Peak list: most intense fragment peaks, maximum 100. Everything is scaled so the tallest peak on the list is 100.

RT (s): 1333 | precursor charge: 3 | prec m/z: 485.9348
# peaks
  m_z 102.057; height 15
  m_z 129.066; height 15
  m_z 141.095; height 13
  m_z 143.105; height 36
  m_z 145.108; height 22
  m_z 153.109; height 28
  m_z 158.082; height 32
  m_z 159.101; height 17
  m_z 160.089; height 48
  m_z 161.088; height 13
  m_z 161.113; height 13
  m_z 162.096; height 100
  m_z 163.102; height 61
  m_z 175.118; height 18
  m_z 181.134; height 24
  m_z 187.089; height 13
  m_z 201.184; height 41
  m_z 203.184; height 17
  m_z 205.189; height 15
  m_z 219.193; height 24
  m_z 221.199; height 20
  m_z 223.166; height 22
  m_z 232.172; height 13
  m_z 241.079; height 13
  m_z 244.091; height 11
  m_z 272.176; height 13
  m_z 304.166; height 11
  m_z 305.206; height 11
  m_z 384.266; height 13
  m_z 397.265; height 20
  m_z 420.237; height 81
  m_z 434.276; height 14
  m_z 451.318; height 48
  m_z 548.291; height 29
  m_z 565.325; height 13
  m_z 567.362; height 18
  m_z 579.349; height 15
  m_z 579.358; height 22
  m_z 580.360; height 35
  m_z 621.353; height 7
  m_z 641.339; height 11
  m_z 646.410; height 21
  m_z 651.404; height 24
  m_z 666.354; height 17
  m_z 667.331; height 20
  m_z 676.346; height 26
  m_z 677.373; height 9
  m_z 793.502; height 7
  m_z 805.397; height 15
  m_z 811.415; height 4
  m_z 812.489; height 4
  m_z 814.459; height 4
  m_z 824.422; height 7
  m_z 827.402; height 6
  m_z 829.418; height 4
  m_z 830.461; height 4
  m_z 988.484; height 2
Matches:
  [iTRAQ8plex]-DQQEAEK[iTRAQ8plex]	very strong, 99%
Mods: an iTRAQ 8-plex tag on the N-terminus and an iTRAQ 8-plex tag on K7
Elemental formula: C47[13C]14H102N16[15N]2O22
Calculated mass: 1454.7826 Da
Share of listed intensity explained: 22%
Species: Homo sapiens
Order not fixed by the main ion series: none
Interpreted peaks: 420.24 b1; 451.32 y1; 548.29 b2; 580.36 y2; 651.40 y3; 676.35 b3; 805.40 b4

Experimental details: Organism(s): Homo sapiens. Sample conditions: strain: Calu-3; material: cells. Digested with trypsin. Acquired on TripleTOF 5600.